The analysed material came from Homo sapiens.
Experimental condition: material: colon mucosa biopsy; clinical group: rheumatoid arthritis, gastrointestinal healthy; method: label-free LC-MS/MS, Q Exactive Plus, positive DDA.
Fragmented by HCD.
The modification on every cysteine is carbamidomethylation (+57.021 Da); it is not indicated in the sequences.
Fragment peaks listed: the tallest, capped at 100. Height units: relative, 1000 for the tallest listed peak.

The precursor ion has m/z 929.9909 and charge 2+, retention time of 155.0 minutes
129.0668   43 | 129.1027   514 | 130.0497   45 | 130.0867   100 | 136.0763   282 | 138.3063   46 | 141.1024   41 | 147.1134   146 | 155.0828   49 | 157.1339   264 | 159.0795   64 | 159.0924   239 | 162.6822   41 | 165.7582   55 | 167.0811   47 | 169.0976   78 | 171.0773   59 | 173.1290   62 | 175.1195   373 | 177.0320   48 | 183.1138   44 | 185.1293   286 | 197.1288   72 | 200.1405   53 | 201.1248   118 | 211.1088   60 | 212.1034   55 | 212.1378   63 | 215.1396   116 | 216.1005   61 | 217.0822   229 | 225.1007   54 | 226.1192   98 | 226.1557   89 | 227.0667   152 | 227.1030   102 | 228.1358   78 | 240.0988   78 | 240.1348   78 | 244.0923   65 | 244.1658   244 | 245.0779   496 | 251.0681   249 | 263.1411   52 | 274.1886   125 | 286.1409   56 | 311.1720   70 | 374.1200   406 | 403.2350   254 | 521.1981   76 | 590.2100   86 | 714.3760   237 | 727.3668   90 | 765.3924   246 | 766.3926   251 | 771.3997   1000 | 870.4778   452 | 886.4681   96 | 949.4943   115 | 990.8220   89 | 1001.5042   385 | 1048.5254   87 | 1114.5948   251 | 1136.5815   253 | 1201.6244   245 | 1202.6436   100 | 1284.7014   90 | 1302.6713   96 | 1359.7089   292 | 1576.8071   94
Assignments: 175.1195 = y1; 274.1886 = y2; 403.2350 = y3; 714.3760 = y6; 771.3997 = y7; 870.4778 = y8; 1001.5042 = y9; 1114.5948 = y10; 1201.6244 = y11; 1302.6713 = y12; 1359.7089 = y13; 185.1293 = b2; 727.3668 = b8-H2O; 157.1339 = a2
Proposed sequence: AIVDTGTSLMVGPVDEVR
Probability correct: 0.90
Modifications: none | Chemical formula: C79H135N21O28S | Calculated mass: 1857.9506 Da | Share of listed intensity explained: 39% | From protein: Cathepsin D (CTSD, P07339) | Protein positions: 292-309 | Observed mass: 1857.967 Da | Order not fixed by the main ion series: A1-I2, V3-T5, P13-D15